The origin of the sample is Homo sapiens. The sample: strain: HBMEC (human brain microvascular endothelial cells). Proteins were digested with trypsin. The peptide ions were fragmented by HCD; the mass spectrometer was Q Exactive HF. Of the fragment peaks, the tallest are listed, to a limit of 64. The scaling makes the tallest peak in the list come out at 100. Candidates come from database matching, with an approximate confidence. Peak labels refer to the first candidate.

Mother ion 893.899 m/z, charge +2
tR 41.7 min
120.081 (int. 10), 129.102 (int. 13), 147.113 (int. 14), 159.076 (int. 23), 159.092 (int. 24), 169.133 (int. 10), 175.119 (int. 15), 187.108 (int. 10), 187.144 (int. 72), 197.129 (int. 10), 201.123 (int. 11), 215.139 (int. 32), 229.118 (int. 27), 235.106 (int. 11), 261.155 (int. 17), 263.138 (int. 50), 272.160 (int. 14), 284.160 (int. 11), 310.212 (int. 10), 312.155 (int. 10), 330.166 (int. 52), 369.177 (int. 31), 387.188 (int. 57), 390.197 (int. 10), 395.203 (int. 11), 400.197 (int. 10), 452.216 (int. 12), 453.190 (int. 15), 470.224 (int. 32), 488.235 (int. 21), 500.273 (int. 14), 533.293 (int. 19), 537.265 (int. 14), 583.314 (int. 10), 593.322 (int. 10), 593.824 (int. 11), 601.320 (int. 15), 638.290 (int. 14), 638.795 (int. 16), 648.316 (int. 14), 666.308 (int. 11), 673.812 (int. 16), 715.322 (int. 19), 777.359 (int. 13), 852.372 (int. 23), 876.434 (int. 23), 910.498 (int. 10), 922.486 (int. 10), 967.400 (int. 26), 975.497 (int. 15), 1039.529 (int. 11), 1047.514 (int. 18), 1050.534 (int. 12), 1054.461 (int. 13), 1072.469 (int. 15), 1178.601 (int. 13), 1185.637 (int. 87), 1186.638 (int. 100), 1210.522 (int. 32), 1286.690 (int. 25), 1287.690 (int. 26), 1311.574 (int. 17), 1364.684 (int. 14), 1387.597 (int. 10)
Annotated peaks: {"263.138": "y2 +PF", "400.197": "y3 +H", "715.322": "y6 +PSM", "1072.469": "b10", "1387.597": "b13 +PSM", "1054.461": "b10-H2O", "120.081": "immonium F"}
Candidates: {"LGDHGYDNSLPSMHPF": 0.60}